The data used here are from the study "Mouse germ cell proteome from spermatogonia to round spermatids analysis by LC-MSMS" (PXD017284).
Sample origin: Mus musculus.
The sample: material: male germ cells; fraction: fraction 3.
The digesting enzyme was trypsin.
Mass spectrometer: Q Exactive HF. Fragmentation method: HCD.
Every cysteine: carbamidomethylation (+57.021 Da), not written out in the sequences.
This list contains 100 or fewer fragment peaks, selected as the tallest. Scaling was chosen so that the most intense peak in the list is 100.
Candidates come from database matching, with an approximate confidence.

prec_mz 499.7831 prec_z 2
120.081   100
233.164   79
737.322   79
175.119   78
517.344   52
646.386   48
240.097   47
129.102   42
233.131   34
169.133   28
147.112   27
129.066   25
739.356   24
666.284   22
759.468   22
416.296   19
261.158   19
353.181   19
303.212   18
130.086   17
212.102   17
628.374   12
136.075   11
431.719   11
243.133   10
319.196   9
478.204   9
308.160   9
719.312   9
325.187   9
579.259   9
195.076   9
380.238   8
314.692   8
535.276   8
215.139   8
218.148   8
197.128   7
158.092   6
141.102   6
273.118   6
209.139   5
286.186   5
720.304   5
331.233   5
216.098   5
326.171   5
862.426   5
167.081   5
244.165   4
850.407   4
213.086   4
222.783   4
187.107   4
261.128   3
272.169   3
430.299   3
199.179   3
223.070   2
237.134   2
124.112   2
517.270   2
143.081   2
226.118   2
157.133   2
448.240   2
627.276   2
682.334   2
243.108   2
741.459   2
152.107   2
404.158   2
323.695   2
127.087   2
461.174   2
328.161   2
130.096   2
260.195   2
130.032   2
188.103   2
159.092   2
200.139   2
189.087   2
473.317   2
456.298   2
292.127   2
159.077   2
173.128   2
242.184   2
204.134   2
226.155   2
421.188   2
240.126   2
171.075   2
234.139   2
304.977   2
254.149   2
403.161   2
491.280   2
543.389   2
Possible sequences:
1. (pyro)-QQLETLKR (confident)
Molecular formula: C43H75N13O14
Bond coverage: 6 of 7
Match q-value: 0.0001
Protein match: DNA-directed RNA polymerase III subunit RPC3 (Polr3c, Q9D483)
Protein positions: 496-503
Taxon: Mus musculus
Peaks accounted for: {"y1": 175.119, "y4": 517.344, "y5": 646.386, "b2": 240.097, "y6": 759.468, "y3": 416.296, "b3": 353.181, "y2": 303.212, "a2": 212.102, "y5-H2O": 628.374, "a3": 325.187, "y6²⁺": 380.238, "y5-H2O²⁺": 314.692, "y1-NH3": 158.092, "y2-NH3": 286.186, "b2-NH3": 223.070, "y6-H2O": 741.459, "y5²⁺": 323.695}
Another precursor seems to contribute: FIASTGMDR (2+), giving b2 261.158, y3 421.188, y4 478.204, y6 666.284, y7 737.322, y8 850.407